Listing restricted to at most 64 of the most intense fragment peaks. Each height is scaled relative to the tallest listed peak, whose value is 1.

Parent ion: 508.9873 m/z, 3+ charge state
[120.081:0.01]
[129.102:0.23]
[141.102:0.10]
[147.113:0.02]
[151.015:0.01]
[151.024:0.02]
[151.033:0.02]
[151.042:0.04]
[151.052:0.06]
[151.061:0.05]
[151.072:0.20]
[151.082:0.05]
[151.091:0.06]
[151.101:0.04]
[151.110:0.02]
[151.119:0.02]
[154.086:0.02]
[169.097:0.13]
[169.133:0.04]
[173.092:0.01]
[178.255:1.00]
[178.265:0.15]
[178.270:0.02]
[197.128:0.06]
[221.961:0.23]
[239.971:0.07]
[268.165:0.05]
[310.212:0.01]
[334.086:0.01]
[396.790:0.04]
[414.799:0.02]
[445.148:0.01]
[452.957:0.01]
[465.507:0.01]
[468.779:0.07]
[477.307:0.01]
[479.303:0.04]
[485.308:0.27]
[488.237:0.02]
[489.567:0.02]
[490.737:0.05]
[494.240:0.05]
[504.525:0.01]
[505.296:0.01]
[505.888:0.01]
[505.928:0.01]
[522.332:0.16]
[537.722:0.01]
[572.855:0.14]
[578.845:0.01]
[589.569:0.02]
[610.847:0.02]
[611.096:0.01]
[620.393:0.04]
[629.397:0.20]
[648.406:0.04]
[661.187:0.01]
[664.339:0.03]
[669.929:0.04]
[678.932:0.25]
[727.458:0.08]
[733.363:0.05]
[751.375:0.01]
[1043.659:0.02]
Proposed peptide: APVLTPAKVTGKSKK
Confidence in the match: 99%
Runners-up: n/a
Elemental formula: C69H125N19O19; Theoretical neutral mass: 1523.9399 Da; Share of listed intensity explained: 39%; Cleavages seen: 7 of 14; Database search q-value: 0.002; Protein: Dolichyl-diphosphooligosaccharide--protein glycosyltransferase subunit KCP2 (KRTCAP2, Q8N6L1); Residues: 120-134; Precursor neutral mass: 1523.940 Da; Order not shown by the fragments: P6-V9, T10-K14
Annotated peaks:
147.113,y1
648.406,y6
1043.659,y10
522.332,y10++
572.855,y11++
629.397,y12++
678.932,y13++
452.957,y13+++
727.458,y14++
485.308,y14+++
169.097,b2
268.165,b3
129.102,y1-H2O
620.393,y12-H2O++
669.929,y13-H2O++
141.102,a2
310.212,int(PVL)

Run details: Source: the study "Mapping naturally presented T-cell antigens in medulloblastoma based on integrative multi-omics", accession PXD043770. Source species: Homo sapiens. Recorded for this sample: material: brain tumor tissue; clinical group: medulloblastoma; extract: HLA class II immunoprecipitation (Tü39 and L243). No enzymatic digestion preceded the measurement of these peptides. The mass spectrometer used was Orbitrap Fusion Lumos, with HCD as the fragmentation method.